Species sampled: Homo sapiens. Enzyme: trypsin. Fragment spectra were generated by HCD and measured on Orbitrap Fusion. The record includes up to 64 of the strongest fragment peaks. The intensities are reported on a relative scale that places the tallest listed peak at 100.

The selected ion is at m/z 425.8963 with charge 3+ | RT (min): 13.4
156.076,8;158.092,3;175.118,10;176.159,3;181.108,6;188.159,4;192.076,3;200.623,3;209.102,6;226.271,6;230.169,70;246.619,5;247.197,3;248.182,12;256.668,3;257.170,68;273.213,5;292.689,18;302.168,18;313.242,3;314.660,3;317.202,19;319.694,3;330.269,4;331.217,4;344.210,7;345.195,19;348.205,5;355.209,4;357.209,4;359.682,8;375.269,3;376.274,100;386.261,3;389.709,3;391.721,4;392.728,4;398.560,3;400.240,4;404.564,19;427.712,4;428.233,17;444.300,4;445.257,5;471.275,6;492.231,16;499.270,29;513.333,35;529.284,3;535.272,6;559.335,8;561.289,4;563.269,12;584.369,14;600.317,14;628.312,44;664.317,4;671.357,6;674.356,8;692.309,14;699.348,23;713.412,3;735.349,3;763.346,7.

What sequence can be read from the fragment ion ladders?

The precursor ion at m/z 425.8963 carries charge 3+, so its neutral mass is 1274.667 Da.

y series, C-terminal residue first, counted from water plus a proton (19.018):
y1 376.274: +357.256 = K(+229.16)
y2 513.333: +137.059 = H
y3 584.369: +71.036 = A
y4 713.412: +129.043 = E
Going from the last y ion to the whole peptide (MH+): 562.26 = possibly M(+15.99) + W, after taking off the terminal +229.16 (order not shown)

From the N-terminus, the b series, with one proton (1.007) as its origin:
b1 345.195: +344.188 = D with the terminal +229.16
b2 492.231: +147.036 = M(+15.99)
b3 563.269: +71.038 = A
b4 692.309: +129.040 = E
b5 763.346: +71.037 = A
From the final b ion to the whole peptide (MH+ minus water): 494.32 = possibly H + K(+229.16) (order not shown)

For the matched peptide, [TMT6plex]-DM[Oxidation]AEAHK[TMT6plex], the calculated mass is 1274.669 Da.

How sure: 99%
Peak identities: 376.274: y1; 513.333: y2; 257.170: y2 2+; 584.369: y3; 292.689: y3 2+; 713.412: y4; 357.209: y4 2+; 392.728: y5 2+; 345.195: b1; 492.231: b2; 563.269: b3; 692.309: b4; 763.346: b5; 348.205: y4-H2O 2+; 428.233: b2-CH4SO; 499.270: b3-CH4SO; 628.312: b4-CH4SO; 699.348: b5-CH4SO; 317.202: a1; 535.272: a3; 664.317: a4; 735.349: a5; 404.564: parent-CH4SO 3+; 181.108: AH-CO internal; 209.102: AH internal; 230.169: whole tag